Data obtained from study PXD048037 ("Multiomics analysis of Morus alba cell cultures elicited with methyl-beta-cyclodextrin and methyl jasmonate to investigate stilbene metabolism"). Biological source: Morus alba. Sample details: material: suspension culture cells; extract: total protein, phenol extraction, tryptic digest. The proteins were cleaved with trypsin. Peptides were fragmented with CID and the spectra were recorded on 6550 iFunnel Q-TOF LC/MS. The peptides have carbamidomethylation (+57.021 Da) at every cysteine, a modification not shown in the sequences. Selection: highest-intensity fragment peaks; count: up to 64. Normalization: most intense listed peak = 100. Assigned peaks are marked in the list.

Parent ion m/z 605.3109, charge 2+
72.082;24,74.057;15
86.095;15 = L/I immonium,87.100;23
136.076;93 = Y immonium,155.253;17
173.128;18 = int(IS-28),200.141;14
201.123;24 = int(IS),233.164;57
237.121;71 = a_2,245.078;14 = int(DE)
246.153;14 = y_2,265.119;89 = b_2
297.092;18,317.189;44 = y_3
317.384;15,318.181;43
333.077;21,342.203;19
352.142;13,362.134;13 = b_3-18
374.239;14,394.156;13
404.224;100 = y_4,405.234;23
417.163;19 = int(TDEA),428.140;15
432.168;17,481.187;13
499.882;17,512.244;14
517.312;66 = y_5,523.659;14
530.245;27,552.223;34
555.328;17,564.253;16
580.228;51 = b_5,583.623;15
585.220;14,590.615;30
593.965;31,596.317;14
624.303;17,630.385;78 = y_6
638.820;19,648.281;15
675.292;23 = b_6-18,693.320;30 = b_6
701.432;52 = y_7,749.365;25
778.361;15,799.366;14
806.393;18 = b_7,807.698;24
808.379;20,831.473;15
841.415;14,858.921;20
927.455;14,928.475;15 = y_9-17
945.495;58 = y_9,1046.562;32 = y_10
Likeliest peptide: YTDEALISAAR [99%]
Backbone bonds with an ion: 8 of 10
Protein: Chaperone protein ClpC (L484_005194, W9R8X7)
Precursor neutral mass: 1208.607 Da